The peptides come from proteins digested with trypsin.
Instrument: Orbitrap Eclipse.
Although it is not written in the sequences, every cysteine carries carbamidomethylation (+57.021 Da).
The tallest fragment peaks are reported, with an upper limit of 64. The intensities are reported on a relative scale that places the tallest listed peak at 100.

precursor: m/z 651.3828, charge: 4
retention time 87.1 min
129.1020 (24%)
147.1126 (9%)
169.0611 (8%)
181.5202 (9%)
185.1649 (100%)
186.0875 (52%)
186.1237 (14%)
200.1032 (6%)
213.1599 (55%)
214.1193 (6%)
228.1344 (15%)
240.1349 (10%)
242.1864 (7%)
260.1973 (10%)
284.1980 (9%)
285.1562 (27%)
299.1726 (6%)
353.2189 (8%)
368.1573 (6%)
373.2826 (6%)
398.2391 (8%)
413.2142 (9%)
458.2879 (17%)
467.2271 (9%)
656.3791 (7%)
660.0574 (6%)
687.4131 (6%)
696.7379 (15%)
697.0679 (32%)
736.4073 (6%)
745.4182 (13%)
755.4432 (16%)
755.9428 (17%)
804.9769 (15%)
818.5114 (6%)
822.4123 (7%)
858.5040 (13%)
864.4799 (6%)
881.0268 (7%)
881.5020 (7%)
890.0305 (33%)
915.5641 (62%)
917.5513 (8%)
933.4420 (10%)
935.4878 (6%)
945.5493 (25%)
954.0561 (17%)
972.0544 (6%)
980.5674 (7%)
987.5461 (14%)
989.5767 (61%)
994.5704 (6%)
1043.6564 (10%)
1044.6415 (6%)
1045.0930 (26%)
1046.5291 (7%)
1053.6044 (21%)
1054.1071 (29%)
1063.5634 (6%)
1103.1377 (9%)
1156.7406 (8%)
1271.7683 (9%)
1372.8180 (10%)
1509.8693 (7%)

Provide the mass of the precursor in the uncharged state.
Take the m/z, subtract 1.00728, multiply what remains by 4, and you get 2601.502 Da.

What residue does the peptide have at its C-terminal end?
The residue is lysine (K).

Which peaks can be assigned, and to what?
147.1126: y1 | 260.1973: y2 | 373.2826: y3 | 818.5114: y7 | 915.5641: y8 | 458.2879: y8^2+ | 1043.6564: y9 | 1156.7406: y10 | 1271.7683: y11 | 1372.8180: y12 | 1509.8693: y13 | 755.4432: y13^2+ | 804.9769: y14^2+ | 890.0305: y16^2+ | 954.0561: y17^2+ | 989.5767: y18^2+ | 660.0574: y18^3+ | 1053.6044: y19^2+ | 1103.1377: y20^2+ | 213.1599: b2 | 284.1980: b3 | 398.2391: b4 | 994.5704: b10 | 129.1020: y1-H2O | 242.1864: y2-H2O | 881.0268: y16-H2O^2+ | 945.5493: y17-NH3^2+ | 980.5674: y18-H2O^2+ | 1045.0930: y19-NH3^2+ | 185.1649: a2 | 186.0875: AN internal | 186.1237: NV-CO internal | 200.1032: QA internal | 214.1193: NV internal | 228.1344: VQ internal | 285.1562: VAN internal | 299.1726: VQA internal | 413.2142: ANVQ internal | 467.2271: HTDI internal | 656.3791: PANFLL internal | 755.9428: y13^2+ M+1 | 1054.1071: y19^2+ M+1

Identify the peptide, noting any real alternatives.
LVANVQAQGIVHTDIKPANFLLLK
Confidence: almost certain
Alternatives: none in contention

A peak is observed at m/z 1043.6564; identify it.
The ion y9 gives the peak at m/z 1043.6564; it corresponds to the last 9 residues (KPANFLLLK), charge 1+.